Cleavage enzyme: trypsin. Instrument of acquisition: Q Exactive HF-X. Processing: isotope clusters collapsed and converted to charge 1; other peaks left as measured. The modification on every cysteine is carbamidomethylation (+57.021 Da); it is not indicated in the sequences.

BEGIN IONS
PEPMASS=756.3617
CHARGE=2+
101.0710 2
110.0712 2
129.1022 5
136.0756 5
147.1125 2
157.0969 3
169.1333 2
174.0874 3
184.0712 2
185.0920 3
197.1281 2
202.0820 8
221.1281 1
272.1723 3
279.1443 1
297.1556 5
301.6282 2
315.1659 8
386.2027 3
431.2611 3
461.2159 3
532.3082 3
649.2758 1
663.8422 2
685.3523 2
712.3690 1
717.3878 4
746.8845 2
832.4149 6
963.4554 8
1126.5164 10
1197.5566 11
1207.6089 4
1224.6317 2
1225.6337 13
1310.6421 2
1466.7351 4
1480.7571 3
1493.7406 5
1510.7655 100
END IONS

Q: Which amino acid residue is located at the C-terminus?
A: Lysine (K)

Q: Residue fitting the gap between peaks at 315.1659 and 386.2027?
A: Spacing 71.0368 -> alanine (A), residue mass 71.0371.

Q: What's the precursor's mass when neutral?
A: 1510.709 Da, found by subtracting 1.00728 from the m/z and multiplying the difference by 2.

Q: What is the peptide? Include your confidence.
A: NSIAYMDGQTGNLK (confident)

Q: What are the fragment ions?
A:
m/z 147.1125: y1
m/z 431.2611: y4
m/z 532.3082: y5
m/z 717.3878: y7
m/z 832.4149: y8
m/z 963.4554: y9
m/z 1126.5164: y10
m/z 1197.5566: y11
m/z 1310.6421: y12
m/z 202.0820: b2
m/z 315.1659: b3
m/z 386.2027: b4
m/z 129.1022: y1-H2O
m/z 184.0712: b2-H2O
m/z 297.1556: b3-H2O
m/z 174.0874: a2
m/z 101.0710: imm(Q)
m/z 136.0756: imm(Y)

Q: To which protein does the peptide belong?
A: Fibrillar collagen NC1 domain-containing protein (XELAEV_18032976mg, A0A974HDI8), residues 1279 to 1292 (not unique: other genes encoding it, 2).

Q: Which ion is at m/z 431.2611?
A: The ion observed at m/z 431.2611 is y4. It represents the last 4 residues (GNLK), charge 1+.

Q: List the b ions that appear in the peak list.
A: b2, b3 and b4.

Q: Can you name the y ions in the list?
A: y1, y4, y5, y7, y8, y9, y10, y11 and y12.